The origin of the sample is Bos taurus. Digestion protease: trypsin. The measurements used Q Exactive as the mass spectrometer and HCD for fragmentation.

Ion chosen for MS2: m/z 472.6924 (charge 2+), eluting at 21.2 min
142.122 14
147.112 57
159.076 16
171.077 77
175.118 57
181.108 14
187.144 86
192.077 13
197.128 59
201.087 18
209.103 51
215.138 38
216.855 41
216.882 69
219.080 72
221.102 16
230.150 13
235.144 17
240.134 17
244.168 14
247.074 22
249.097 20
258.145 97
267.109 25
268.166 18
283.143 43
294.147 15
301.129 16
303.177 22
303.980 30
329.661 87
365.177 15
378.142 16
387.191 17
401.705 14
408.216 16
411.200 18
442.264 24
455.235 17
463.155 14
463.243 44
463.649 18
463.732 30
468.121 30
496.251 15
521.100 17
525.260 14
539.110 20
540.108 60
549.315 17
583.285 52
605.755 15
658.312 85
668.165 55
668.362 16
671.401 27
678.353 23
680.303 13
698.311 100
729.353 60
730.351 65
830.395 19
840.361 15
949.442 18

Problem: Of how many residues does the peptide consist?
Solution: Residue count: 8.

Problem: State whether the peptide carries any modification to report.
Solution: Negative.

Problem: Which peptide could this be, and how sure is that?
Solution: DMDSSYAR
Confidence: secure

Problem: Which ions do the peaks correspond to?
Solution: 698.311 -> y6+; 219.080 -> a2+; 175.118 -> y1+; 583.285 -> y5+; 283.143 -> y5-H2O++; 247.074 -> b2+; 496.251 -> y4+; 680.303 -> y6-H2O+

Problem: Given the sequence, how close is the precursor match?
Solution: The calculated m/z equals 472.6925; accordingly, the error equals -0.3 ppm.